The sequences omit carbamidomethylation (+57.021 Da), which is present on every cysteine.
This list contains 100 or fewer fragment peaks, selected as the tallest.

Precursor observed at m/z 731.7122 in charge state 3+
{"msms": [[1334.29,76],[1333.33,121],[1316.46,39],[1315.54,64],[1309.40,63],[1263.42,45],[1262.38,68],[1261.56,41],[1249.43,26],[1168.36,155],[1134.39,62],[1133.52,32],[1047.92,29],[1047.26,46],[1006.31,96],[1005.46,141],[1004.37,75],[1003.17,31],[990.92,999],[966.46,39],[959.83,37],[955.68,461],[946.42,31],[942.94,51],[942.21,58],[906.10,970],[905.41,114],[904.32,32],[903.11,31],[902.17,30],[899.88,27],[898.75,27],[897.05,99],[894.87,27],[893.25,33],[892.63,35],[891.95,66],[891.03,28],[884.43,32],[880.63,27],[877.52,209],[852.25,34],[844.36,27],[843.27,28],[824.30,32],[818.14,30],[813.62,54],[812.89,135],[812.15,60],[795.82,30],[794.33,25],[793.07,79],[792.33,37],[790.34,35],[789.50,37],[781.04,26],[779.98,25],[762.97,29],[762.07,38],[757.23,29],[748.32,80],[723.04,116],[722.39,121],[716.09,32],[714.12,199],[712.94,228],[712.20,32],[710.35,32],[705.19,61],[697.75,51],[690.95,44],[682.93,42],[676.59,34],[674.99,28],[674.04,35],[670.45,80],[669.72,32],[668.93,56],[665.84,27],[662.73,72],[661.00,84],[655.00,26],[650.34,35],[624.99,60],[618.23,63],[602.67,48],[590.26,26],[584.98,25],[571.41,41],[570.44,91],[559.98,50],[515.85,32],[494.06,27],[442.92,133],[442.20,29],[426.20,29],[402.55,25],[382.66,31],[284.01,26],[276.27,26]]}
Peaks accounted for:
| m/z | ion |
|---|---|
| 442.92 | y8++ |
| 570.44 | y5 |
| 571.41 | y5 isotope |
| 661.00 | y18+++ |
| 670.45 | a7 |
| 712.94 | y12++ |
| 748.32 | y13++ |
| 812.89 | y14++ or b15++ |
| 877.52 | y15++ |
| 884.43 | y8 |
| 906.10 | y16++ |
| 955.68 | y17++ |
| 990.92 | y18++ |
| 1261.56 | y11 |
Proposed sequence: VLAVGEEAYM(ox)MVGRTPANIR
Match confidence: more likely than not, 65%
Runners-up: VLAVGEEAYMM(ox)VGRTPANIR (less likely, 35%)
The peaks do not settle the modification site.
Protein match: Cell shape-determining protein MreB (mreB, A0A2T5IN65)
Species: Trichococcus patagoniensis
Measured neutral mass: 2192.115 Da

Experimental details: The sample derives from Trichococcus patagoniensis. Cleaved with trypsin. Recorded with CID fragmentation (instrument: LTQ Orbitrap). Low-resolution MS/MS; allow 0.5 m/z on fragment masses.